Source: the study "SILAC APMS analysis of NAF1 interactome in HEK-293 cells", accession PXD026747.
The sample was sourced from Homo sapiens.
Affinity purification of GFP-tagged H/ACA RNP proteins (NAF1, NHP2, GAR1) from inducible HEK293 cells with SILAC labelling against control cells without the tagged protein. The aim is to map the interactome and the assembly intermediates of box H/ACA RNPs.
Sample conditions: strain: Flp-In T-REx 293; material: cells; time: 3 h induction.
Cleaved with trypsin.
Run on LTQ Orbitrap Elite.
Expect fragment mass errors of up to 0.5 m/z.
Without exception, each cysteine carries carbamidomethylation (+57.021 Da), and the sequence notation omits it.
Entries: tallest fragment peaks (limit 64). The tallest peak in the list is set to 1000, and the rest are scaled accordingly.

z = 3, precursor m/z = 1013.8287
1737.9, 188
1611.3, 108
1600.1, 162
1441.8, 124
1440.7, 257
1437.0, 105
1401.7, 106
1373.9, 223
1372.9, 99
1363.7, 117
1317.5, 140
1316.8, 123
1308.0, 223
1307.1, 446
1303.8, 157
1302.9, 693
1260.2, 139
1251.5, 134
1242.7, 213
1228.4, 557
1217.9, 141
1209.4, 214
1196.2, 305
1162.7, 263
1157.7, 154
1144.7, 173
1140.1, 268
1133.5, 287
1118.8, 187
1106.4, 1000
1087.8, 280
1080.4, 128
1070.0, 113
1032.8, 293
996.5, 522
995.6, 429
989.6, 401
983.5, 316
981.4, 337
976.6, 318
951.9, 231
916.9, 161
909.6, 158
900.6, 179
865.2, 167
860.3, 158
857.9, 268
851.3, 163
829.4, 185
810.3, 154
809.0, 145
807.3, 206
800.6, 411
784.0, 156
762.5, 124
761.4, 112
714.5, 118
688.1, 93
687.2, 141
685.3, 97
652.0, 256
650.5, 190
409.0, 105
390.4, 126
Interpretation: DELAGVMIFSTM[+15.9949]EPEAPDLDLVEIEQK[+4.0251]
How sure: 90%
Elemental formula: C132H207[2H]4N29O48S2
Intensity explained: 40%
Backbone bonds with an ion: 11 of 26
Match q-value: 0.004
Source protein: Sorting nexin-9 (SNX9, Q9Y5X1)
Organism: Homo sapiens
Residues whose order the peaks leave open: D1-V6, S10-M12, P14-E15, P17-V22, E25-K27
Fragment annotation:
390.4: y3-H2O
650.5: y5
652.0: y11²⁺
800.6: y14²⁺
829.4: b8
865.2: y15²⁺
976.6: b9
1032.8: y18²⁺
1106.4: y19²⁺
1162.7: y20²⁺
1228.4: y21²⁺
1260.2: b23²⁺
1302.9: y11
1303.8: y11 iso1
1316.8: b24²⁺
1373.9: y12
1440.7: b13
1441.8: b13 iso1
1600.1: y14
1737.9: b16